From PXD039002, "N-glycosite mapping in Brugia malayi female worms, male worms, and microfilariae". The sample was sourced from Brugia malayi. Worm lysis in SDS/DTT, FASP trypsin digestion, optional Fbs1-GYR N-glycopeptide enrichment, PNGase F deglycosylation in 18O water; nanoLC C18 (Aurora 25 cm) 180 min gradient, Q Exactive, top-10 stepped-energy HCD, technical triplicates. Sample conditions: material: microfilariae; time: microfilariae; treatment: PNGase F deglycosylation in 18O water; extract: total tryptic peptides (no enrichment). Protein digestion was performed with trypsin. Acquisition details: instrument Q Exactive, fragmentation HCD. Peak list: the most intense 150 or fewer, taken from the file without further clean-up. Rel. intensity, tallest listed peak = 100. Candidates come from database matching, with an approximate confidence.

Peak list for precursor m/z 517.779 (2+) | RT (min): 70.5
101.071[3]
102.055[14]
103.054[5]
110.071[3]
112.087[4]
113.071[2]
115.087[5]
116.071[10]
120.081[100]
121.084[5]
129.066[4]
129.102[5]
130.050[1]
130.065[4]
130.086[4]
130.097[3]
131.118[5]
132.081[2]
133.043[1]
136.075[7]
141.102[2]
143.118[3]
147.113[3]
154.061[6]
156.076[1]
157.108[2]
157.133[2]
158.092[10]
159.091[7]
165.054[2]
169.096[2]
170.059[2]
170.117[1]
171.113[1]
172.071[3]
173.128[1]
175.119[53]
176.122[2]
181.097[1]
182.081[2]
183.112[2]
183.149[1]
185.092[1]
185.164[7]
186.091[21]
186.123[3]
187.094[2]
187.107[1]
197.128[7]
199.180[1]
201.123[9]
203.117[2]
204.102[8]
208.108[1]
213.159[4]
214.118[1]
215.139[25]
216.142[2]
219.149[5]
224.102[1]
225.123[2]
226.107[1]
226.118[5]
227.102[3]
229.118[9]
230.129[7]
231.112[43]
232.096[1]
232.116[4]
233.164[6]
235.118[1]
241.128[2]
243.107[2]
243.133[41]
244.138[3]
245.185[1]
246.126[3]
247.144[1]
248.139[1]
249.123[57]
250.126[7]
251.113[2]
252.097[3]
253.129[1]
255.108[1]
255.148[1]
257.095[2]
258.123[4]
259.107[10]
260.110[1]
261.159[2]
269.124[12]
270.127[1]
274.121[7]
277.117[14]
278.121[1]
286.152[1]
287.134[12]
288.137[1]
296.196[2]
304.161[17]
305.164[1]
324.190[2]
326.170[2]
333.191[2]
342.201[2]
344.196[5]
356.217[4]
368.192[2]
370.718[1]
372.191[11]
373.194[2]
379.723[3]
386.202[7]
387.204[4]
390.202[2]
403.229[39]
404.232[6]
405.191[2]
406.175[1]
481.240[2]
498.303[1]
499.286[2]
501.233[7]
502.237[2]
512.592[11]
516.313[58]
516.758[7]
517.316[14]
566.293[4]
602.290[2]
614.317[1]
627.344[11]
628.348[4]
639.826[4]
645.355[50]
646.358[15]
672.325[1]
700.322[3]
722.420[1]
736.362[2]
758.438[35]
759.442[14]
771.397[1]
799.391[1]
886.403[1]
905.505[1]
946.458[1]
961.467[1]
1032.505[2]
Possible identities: {"EFLEIVER": "near certain"}
Modifications: none | Chemical formula: C47H75N11O15 | Monoisotopic mass: 1033.5444 Da | Explained intensity: 62% | Observed mass: 1033.543 Da | Order not fixed by the main ion series: E4-I5
Peak labels: 175.119 is y1, 304.161 is y2, 403.229 is y3, 645.355 is y5, 758.438 is y6, 379.723 is y6(2+), 905.505 is y7, 277.117 is b2, 390.202 is b3, 157.108 is y1-18, 158.092 is y1-17, 286.152 is y2-18, 287.134 is y2-17, 386.202 is y3-17, 498.303 is y4-18, 499.286 is y4-17, 627.344 is y5-18, 370.718 is y6-18(2+), 259.107 is b2-18, 372.191 is b3-18, 501.233 is b4-18, 614.317 is b5-18, 102.055 is a1, 249.123 is a2, 185.164 is internal IV-28, 201.123 is internal VE-28, 213.159 is internal IV, 215.139 is internal LE-28, 225.123 is internal LE-18, 229.118 is internal VE, 233.164 is internal FL-28, 243.133 is internal LE, 261.159 is internal FL, 324.190 is internal EIV-18, 342.201 is internal EIV, 356.217 is internal LEI, 112.087 is immonium R-17, 120.081 is immonium F, 121.084 is immonium F+i, 176.122 is y1+i, 216.142 is internal LE-28+i, 244.138 is internal LE+i, 250.126 is a2+i, 260.110 is b2-18+i, 278.121 is b2+i, 288.137 is y2-17+i, 305.164 is y2+i, 373.194 is b3-18+i, 387.204 is y3-17+i, 404.232 is y3+i, 502.237 is b4-18+i, 628.348 is y5-18+i, 646.358 is y5+i, 759.442 is y6+i